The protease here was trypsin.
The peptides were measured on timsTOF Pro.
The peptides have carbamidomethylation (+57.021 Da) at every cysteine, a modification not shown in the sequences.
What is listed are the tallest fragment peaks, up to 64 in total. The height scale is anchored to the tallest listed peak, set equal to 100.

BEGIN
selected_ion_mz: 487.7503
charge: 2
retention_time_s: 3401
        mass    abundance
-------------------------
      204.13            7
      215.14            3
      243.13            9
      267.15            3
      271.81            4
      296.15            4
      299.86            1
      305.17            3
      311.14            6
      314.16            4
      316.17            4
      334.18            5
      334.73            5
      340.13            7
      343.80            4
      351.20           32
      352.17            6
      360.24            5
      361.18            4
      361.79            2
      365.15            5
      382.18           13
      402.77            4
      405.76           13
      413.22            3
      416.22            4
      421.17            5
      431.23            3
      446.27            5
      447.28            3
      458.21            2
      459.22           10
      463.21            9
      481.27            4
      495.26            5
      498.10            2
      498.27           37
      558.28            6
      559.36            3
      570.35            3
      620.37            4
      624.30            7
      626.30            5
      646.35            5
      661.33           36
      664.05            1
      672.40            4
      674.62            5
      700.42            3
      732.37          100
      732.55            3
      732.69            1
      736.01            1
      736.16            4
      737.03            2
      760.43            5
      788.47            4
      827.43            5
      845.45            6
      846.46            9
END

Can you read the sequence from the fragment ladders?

The precursor m/z of 487.7503 at charge 2+ translates to a neutral mass of 973.486 Da.

From the C-terminus, the y series, with water plus one proton (19.018) as its origin:
y2 204.13: +185.11 = possibly G + K
y3 351.20: +147.07 = F
y4 498.27: +147.07 = F
y5 661.33: +163.06 = Y
y6 732.37: +71.04 = A
y7 845.45: +113.08 = L/I
Remainder from the last y ion to MH+: 129.04 = E

For the b series, read from the N-terminus and start from a proton (1.007):
b2 243.13: +242.12 = possibly E + L/I, or K + N
b ion 624.30: +381.17 = a gap, not read here
Last b -> MH+ - H2O (whole peptide): 332.18 = a gap, not read here

Together the steps give ELAYFF[gap 185.11], with each open stretch written as its mass. Read L as L or I.

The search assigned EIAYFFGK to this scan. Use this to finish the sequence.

The gap of 185.11 is GK, calculated 185.116.
Calculated mass 973.491 Da; observed 973.486 Da.

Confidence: firm, 99%
Ion assignments: 732.37 is y6, 498.27 is y4, 661.33 is y5, 351.20 is y3, 382.18 is internal AYF, 459.22 is b4-18, 243.13 is b2, 624.30 is b5, 204.13 is y2, 311.14 is internal YF, 845.45 is y7, 495.26 is internal IAYF, 334.18 is y3-17